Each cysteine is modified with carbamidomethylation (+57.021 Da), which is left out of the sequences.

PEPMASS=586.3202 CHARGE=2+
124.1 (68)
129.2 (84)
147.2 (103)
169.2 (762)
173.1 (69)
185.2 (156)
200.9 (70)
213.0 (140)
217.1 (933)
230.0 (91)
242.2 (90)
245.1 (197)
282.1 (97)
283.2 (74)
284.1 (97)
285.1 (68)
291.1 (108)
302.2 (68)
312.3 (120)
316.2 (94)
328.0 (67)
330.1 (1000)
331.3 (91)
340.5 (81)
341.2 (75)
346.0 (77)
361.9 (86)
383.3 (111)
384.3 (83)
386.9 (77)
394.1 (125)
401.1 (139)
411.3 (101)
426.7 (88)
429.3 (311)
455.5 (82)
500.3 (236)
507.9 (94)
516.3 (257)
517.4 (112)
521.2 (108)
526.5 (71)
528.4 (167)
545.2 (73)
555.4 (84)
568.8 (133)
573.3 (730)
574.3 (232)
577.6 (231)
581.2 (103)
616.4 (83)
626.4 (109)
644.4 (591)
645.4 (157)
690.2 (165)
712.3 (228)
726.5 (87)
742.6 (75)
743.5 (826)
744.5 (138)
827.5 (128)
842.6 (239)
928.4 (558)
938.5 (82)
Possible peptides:
* TDLVVAGPGAGSK | 0.99
PTMs: none; Formula: C50H86N14O18; Theoretical neutral mass: 1170.6245 Da; Matched intensity: 57%; Bond coverage: 8 of 12; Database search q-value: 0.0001; Source protein: DNA ligase (ligA, A9VWA4); Residues: 778-790; Taxon: Methylorubrum extorquens; Measured neutral mass: 1170.626 Da; Residues the ladder does not order: T1-D2, P8-G11
Assignments: y1-H2O+ 129.2, y1+ 147.2, b2+ 217.1, a3+ 302.2, b3-H2O+ 312.3, b3+ 330.1, b4-H2O+ 411.3, b4+ 429.3, a5+ 500.3, y6+ 516.3, y6+ M+1 517.4, b5+ 528.4, y7-H2O+ 555.4, y7+ 573.3, y7+ M+1 574.3, p-H2O++ 577.6, y8-H2O+ 626.4, y8+ 644.4, y8+ M+1 645.4, y9+ 743.5, y9+ M+1 744.5, y10+ 842.6, b11+ 938.5

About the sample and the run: The sample material stems from Methylorubrum extorquens PA1. Conditions of this sample: strain: PA1; material: bacterial cells; setting: in planta (Arabidopsis thaliana phyllosphere). The protease used was trypsin. The measurements used Orbitrap Fusion as the mass spectrometer and HCD for fragmentation. Fragments were measured at unit resolution, so match them within 0.5 m/z.